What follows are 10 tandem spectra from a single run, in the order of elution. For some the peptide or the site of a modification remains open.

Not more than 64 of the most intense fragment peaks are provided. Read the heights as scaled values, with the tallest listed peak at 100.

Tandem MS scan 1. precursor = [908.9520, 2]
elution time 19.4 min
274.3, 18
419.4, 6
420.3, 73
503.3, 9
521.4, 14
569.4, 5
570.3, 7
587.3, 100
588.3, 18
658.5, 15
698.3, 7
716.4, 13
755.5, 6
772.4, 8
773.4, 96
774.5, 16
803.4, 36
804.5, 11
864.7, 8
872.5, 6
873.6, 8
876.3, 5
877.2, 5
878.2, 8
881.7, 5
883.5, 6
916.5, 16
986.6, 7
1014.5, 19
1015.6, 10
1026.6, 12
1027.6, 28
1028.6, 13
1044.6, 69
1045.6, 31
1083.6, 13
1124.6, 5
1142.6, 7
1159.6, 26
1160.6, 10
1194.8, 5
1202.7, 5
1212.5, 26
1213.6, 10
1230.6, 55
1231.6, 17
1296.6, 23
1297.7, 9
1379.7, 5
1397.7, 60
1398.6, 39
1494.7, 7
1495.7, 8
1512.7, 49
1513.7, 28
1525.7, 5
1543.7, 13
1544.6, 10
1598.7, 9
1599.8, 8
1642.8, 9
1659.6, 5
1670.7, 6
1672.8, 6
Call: [+304.2054]-DTHDQLSEPSEVR 0.99
Bond coverage: 10 of 12 | Protein match: Plectin (Plec, P30427)
Matched peaks: 274.3 y2, 587.3 y5, 716.4 y6, 803.4 y7, 916.5 y8, 1044.6 y9, 1159.6 y10, 1296.6 y11, 1397.7 y12, 420.3 b1, 521.4 b2, 658.5 b3, 773.4 b4, 1014.5 b6, 1230.6 b8, 1543.7 b11, 772.4 b11^2, 1642.8 b12, 569.4 y5-H2O, 570.3 y5-NH3, 698.3 y6-H2O, 1026.6 y9-H2O, 1027.6 y9-NH3, 1142.6 y10-NH3, 1379.7 y12-H2O, 503.3 b2-H2O, 755.5 b4-H2O, 883.5 b5-H2O, 1083.6 b7-H2O, 1525.7 b11-H2O, 873.6 a5, 986.6 a6, 1202.7 a8, 588.3 y5 iso1, 774.5 b4 iso1, 804.5 y7 iso1, 1015.6 b6 iso1, 1028.6 y9-NH3 iso1, 1045.6 y9 iso1, 1160.6 y10 iso1, 1231.6 b8 iso1, 1297.7 y11 iso1, 1398.6 y12 iso1, 1544.6 b11 iso1

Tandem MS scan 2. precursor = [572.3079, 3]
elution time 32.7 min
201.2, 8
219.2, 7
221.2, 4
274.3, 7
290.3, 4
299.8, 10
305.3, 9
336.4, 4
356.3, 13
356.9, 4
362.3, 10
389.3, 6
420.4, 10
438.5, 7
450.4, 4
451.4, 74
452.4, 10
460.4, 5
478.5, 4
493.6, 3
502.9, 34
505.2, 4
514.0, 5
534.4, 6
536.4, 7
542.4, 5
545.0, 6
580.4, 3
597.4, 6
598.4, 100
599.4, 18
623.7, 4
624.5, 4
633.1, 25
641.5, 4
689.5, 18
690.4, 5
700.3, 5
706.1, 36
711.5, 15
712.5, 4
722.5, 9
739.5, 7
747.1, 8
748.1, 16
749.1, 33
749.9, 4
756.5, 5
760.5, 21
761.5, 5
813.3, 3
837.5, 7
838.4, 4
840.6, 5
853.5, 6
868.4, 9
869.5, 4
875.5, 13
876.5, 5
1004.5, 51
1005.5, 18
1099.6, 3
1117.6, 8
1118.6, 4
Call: [+304.2054]-GPTEADELM[+15.9949]K[+304.2054] 0.99
Bond coverage: 7 of 9 | Protein match: Glucose-6-phosphate 1-dehydrogenase (G6pdx, P05370)
Matched peaks: 451.4 y1, 598.4 y2, 299.8 y2^2, 711.5 y3, 356.3 y3^2, 840.6 y4, 478.5 y5^2, 514.0 y6^2, 362.3 b1, 689.5 b4, 760.5 b5, 875.5 b6, 1004.5 b7, 502.9 b7^2, 1117.6 b8, 633.1 b9^2, 580.4 y2-H2O, 542.4 b3-H2O, 1099.6 b8-H2O, 452.4 y1 iso1, 599.4 y2 iso1, 690.4 b4 iso1, 712.5 y3 iso1, 761.5 b5 iso1, 876.5 b6 iso1, 1005.5 b7 iso1, 1118.6 b8 iso1

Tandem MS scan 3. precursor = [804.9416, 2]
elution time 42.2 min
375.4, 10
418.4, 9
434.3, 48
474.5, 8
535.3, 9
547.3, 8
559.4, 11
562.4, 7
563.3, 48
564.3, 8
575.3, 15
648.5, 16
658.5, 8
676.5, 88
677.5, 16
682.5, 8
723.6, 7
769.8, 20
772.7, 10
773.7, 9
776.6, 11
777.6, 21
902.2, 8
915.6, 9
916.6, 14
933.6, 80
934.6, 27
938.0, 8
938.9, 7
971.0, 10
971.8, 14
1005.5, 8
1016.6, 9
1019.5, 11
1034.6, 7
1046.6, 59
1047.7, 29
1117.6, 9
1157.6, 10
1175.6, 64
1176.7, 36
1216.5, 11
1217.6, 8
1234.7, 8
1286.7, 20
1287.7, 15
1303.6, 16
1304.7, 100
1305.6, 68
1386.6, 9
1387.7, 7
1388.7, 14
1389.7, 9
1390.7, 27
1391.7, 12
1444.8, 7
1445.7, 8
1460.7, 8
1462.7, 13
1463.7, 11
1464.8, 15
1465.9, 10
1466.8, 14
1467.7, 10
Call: [+304.2054]-EELQETTVSLR 0.99
Bond coverage: 6 of 10
Matched peaks: 375.4 y3, 474.5 y4, 575.3 y5, 933.6 y8, 1046.6 y9, 1175.6 y10, 434.3 b1, 563.3 b2, 1034.6 b6, 1234.7 b8, 1157.6 y10-H2O, 1016.6 b6-H2O, 1117.6 b7-H2O, 1303.6 b9-H2O, 1304.7 b9-NH3, 535.3 a2, 648.5 a3, 776.6 a4, 676.5 y6 or b3, 915.6 b5-H2O or y8-H2O, 916.6 b5-NH3 or y8-NH3, 564.3 b2 iso1, 934.6 y8 iso1, 1047.7 y9 iso1, 1176.7 y10 iso1, 1305.6 b9-NH3 iso1

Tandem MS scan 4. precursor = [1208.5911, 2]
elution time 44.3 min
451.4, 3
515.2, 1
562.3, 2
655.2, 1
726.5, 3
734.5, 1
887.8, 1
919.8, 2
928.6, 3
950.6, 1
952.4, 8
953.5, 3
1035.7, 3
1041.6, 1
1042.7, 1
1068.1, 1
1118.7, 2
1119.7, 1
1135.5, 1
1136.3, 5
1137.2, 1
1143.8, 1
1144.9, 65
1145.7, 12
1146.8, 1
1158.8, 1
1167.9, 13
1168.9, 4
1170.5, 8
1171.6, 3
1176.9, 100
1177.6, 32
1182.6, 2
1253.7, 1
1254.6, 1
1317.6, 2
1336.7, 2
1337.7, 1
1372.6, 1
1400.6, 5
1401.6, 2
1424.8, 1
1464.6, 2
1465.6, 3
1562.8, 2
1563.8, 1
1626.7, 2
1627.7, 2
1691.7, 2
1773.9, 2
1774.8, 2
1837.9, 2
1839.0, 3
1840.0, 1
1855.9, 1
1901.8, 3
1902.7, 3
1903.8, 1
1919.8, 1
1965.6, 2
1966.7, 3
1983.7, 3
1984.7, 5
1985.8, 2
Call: [+42.0106]-TNQESAVRLEM[+15.9949]M[+15.9949]PEFQK[+304.2054] 0.90
Bond coverage: 7 of 16 | Protein match: 5'-nucleotidase (Nt5c3a, A6K122)
Matched peaks: 451.4 y1, 726.5 y3, 952.4 y5, 1901.8 y13, 928.6 b8, 1170.5 b10, 1317.6 b11, 1464.6 b12, 1965.6 b16, 1626.7 y10-H2O, 953.5 y5 iso1, 1171.6 b10 iso1, 1902.7 y13 iso1, 1966.7 b16 iso1

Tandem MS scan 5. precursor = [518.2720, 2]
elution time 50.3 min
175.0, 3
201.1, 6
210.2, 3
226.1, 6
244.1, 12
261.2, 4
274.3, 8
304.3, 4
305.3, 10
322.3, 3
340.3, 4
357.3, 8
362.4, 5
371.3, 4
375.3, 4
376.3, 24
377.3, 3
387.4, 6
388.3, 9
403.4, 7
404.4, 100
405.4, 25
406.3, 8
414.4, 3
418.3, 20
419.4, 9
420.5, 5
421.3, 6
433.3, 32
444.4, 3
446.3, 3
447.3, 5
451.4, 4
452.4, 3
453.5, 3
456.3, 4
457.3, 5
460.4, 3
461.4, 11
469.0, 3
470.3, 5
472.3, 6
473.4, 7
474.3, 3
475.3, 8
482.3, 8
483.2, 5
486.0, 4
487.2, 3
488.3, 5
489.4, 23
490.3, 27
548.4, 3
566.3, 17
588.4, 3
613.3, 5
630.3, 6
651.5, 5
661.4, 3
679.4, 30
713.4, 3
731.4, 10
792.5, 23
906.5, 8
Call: none found

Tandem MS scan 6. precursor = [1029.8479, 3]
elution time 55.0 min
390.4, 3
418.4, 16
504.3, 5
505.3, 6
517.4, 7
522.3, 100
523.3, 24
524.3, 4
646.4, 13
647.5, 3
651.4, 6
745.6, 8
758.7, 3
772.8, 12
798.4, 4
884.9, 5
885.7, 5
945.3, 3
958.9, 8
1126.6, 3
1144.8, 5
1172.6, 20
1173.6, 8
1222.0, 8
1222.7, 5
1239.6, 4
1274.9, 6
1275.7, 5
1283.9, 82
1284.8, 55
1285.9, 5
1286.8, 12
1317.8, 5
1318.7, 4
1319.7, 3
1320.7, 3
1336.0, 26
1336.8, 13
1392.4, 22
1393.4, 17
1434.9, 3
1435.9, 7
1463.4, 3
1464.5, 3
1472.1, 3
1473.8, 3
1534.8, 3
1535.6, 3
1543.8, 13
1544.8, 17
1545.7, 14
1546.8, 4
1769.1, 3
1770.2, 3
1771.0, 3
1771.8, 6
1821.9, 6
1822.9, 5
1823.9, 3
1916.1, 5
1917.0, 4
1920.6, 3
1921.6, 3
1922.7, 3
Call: [+304.2054]-LVEVGTEREPEPQFPFQYDPSYR 0.90
Bond coverage: 10 of 22 | Protein match: G-protein coupled receptor-associated sorting protein 1 (Gprasp1, Q920R4)
Matched peaks: 522.3 y4, 1172.6 y9, 1544.8 y12, 1222.0 y20^2, 1336.0 y22^2, 418.4 b1, 517.4 b2, 646.4 b3, 745.6 b4, 1317.8 b9, 1543.8 b11, 1769.1 b13, 1916.1 b14, 1144.8 b17^2, 1283.9 b19^2, 504.3 y4-H2O, 505.3 y4-NH3, 390.4 a1, 772.8 b11^2 or y12^2, 523.3 y4 iso1, 647.5 b3 iso1, 1173.6 y9 iso1, 1318.7 b9 iso1, 1545.7 y12 iso1, 1770.2 b13 iso1, 1917.0 b14 iso1

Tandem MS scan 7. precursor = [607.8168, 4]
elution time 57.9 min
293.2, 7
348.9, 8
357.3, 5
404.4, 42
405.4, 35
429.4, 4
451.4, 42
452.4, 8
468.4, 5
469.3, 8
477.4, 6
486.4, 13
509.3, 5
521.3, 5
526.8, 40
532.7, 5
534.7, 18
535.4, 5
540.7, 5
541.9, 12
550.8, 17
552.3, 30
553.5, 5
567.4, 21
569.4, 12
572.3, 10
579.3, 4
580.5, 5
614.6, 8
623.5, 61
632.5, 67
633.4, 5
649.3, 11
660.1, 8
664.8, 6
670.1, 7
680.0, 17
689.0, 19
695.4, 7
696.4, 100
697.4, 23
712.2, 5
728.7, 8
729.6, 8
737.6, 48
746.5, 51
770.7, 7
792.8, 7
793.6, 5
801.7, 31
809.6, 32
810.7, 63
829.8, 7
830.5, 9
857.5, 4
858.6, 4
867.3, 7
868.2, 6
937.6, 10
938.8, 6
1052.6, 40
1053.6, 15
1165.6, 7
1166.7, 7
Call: no reliable match

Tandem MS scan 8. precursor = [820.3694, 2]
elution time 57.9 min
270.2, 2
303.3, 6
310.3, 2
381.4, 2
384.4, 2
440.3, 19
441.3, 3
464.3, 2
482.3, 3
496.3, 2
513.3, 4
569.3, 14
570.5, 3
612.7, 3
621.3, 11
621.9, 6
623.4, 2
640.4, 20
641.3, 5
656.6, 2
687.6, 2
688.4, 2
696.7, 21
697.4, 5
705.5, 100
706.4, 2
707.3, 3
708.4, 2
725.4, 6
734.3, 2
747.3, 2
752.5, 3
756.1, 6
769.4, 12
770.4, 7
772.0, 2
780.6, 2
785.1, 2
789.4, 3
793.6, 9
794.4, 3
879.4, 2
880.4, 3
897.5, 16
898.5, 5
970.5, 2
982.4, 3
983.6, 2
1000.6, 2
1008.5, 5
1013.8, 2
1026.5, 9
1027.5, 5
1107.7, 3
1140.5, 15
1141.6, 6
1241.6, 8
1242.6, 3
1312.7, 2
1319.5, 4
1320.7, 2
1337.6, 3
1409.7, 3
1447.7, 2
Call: not identified

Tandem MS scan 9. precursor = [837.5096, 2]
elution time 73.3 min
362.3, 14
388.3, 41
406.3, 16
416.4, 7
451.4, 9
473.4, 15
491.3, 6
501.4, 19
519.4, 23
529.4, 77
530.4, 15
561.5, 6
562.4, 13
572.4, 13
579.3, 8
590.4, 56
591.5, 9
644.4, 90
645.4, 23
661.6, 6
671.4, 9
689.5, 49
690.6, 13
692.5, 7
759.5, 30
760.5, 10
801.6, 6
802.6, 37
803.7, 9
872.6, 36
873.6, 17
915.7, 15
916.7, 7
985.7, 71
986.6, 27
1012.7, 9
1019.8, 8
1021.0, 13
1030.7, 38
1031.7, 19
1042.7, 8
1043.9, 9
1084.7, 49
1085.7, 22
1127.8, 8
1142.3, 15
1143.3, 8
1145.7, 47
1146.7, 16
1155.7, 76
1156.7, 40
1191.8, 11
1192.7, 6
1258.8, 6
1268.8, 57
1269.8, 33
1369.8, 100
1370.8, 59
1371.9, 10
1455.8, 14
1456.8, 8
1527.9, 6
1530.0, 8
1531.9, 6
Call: [+304.2054]-TIAVLLDDILQR 0.99
Bond coverage: 9 of 11 | Protein match: Ccdc126 protein (Ccdc126, F7ERE0)
Matched peaks: 416.4 y3, 529.4 y4, 644.4 y5, 759.5 y6, 872.6 y7, 985.7 y8, 1084.7 y9, 1155.7 y10, 1268.8 y11, 406.3 b1, 519.4 b2, 590.4 b3, 689.5 b4, 802.6 b5, 915.7 b6, 1030.7 b7, 1145.7 b8, 1258.8 b9, 501.4 b2-H2O, 572.4 b3-H2O, 671.4 b4-H2O, 1012.7 b7-H2O, 1127.8 b8-H2O, 491.3 a2, 562.4 a3, 661.6 a4, 530.4 y4 iso1, 591.5 b3 iso1, 645.4 y5 iso1, 690.6 b4 iso1, 760.5 y6 iso1, 803.7 b5 iso1, 873.6 y7 iso1, 916.7 b6 iso1, 986.6 y8 iso1, 1031.7 b7 iso1, 1085.7 y9 iso1, 1146.7 b8 iso1, 1156.7 y10 iso1, 1269.8 y11 iso1

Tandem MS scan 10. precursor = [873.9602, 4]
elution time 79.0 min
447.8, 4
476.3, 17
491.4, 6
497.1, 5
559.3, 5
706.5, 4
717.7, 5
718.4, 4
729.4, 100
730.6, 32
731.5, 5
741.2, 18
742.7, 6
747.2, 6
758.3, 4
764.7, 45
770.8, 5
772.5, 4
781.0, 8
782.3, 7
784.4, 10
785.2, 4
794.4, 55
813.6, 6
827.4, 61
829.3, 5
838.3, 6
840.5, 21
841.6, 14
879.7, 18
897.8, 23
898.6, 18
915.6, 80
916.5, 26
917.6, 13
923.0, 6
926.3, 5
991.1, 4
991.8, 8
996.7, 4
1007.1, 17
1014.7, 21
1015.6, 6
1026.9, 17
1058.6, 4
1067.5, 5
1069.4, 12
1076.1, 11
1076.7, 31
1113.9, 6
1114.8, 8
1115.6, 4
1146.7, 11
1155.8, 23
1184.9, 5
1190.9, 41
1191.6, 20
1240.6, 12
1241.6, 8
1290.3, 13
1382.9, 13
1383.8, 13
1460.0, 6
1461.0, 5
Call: [+304.2054]-ILTVEDHYYEGGIGEAVSAAVVGEPGVTVTR 0.99
Bond coverage: 11 of 30 | Protein match: Transketolase (Tkt, A0ABK0LTY1)
Matched peaks: 476.3 y4, 729.4 y7, 915.6 y9, 1014.7 y10, 1184.9 y12, 784.4 b10^2, 991.1 b15^2, 1026.9 b16^2, 1076.1 b17^2, 1190.9 b20^2, 1240.6 b21^2, 1382.9 b24^2, 1460.0 b26^2, 996.7 y10-H2O, 840.5 y8-H2O or y25^3, 730.6 y7 iso1, 916.5 y9 iso1, 1015.6 y10 iso1

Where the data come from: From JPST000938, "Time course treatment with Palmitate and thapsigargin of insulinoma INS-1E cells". Sample origin: Rattus rattus. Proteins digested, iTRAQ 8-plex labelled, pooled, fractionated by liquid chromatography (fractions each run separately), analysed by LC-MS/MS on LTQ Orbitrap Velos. The sample: material: INS-1E insulinoma cells; strain: INS-1E. The protein sample was treated with trypsin for digestion. The peptide ions were fragmented by CID; the mass spectrometer was LTQ Orbitrap Velos. Expect fragment mass errors of up to 0.5 m/z.